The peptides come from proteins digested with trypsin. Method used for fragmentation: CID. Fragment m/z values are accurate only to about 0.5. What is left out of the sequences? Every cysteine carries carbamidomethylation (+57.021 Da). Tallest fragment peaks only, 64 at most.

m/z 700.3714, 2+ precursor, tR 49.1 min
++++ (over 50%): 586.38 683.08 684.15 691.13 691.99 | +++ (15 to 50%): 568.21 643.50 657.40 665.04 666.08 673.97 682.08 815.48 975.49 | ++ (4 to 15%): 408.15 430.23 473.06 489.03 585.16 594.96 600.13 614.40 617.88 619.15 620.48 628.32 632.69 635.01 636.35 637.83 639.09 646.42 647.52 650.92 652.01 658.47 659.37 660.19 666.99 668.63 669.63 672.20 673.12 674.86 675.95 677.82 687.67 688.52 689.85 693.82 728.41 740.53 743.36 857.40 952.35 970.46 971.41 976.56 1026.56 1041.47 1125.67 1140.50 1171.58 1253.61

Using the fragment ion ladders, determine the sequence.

Precursor record: m/z 700.3714 | charge 2+ | neutral mass 1398.728 Da.

The y series is read from the C-terminus and starts from water plus a proton (19.018):
y? 430.23: +411.21 = a gap that this step does not resolve
y? 657.40: +227.17 = a gap that could be A + R, or K/Q + V, or L/I + N
y? 728.41: +71.01 = A
y? 815.48: +87.07 = S
y? 975.49: +160.01 = C(+57.02)
y? 1171.58: +196.09 = a gap that could be P + V
Going from the last y ion to the whole peptide (MH+): 228.16 = a gap that could be D + L/I, or E + V, or M + P, or N + N

Here is the b series, read from the N-terminus and starting from a proton (1.007):
b? 585.16: +584.15 = a gap that this step does not resolve
b? 672.20: +87.04 = S
b? 743.36: +71.16 = A
b? 857.40: +114.04 = a mass that would fit N, or G + G
b? 970.46: +113.06 = L/I
b? 1041.47: +71.01 = A
b? 1140.50: +99.03 = V
b? 1253.61: +113.11 = L/I
Subtracting water and the last b ion from MH+: 128.11 = K/Q

These singly charged ions give only part of the sequence: [228.16][196.09]CSA[114.04]LAVL(K/Q). Any L could be I.

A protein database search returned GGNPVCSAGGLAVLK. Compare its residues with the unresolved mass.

- GGN: calculated 228.086, observed 228.16
- PV: calculated 196.121, observed 196.09
- GG: calculated 114.043, observed 114.04
The whole peptide comes to 1398.729 Da, against 1398.728 measured.

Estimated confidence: 99%
Fragment annotation: 408.15 = b5-NH3; 430.23 = y4; 568.21 = b6-NH3; 585.16 = b6; 586.38 = y12^2; 643.50 = y13^2; 657.40 = y7; 672.20 = b7; 691.13 = precursor-H2O^2; 728.41 = y8; 743.36 = b8; 815.48 = y9; 857.40 = b10; 952.35 = b11-H2O; 970.46 = b11; 975.49 = y10; 976.56 = y10 iso1; 1041.47 = b12; 1140.50 = b13; 1171.58 = y12; 1253.61 = b14